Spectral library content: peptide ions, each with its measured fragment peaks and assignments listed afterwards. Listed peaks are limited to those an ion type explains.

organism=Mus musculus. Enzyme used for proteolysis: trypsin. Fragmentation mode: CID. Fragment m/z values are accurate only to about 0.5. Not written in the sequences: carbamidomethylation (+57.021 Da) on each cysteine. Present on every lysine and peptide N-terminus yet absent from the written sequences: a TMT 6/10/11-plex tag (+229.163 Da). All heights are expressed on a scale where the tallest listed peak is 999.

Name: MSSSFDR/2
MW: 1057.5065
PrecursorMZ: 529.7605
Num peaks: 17
158.07 34 y1-NH3+
175.16 242 y1+
273.16 45 y2-NH3+
333.22 31 a1+
361.25 75 b1+
448.20 42 b2+
520.78 319 p-H2O++
535.23 37 b3+
604.15 41 b4-H2O+
611.32 35 y5+
622.26 144 b4+
698.15 131 y6+
699.26 15 y6+ 13C
751.19 32 b5-H2O+
769.30 140 b5+
866.29 22 b6-H2O+
884.35 999 b6+
Match confidence: high, 99%